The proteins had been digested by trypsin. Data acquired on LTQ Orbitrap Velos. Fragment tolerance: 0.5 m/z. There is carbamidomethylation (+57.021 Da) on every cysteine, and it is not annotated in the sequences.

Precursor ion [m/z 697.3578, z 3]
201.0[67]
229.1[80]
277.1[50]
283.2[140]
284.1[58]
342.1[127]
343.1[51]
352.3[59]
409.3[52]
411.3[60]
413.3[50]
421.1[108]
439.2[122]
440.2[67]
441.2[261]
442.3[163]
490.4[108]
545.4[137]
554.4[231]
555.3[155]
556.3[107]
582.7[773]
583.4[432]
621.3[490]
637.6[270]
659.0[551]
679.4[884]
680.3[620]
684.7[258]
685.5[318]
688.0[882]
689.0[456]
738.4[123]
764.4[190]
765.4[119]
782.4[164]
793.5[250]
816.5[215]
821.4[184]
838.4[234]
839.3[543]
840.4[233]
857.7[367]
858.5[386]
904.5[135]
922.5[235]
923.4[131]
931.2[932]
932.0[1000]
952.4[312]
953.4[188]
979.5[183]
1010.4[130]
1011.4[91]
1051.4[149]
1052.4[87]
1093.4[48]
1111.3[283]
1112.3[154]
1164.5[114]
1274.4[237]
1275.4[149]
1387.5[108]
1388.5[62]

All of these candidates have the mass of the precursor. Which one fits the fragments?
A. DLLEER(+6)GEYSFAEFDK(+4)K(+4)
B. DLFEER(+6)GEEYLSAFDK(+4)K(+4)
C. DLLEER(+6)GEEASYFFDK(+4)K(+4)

It is B, DLFEER(+6)GEEYLSAFDK(+4)K(+4).

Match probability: 99%
Fragment assignments: {"a2": 201.0, "b2": 229.1, "y2": 283.2, "y6^2": 352.3, "y10^3": 413.3, "y8^2": 490.4, "y4": 545.4, "y15^3": 621.3, "b10^2": 637.6, "b13-18^2": 764.4, "y13^2": 793.5, "y7": 816.5, "b14-17^2 or b14-18^2": 838.4, "y14^2": 857.7, "b15^2": 904.5, "y15-18^2": 922.5, "y15^2": 931.2, "y8": 979.5, "b9-18": 1093.4, "b9": 1111.3, "b9 isotope": 1112.3, "b10": 1274.4, "b10 isotope": 1275.4, "b11": 1387.5, "b11 isotope": 1388.5}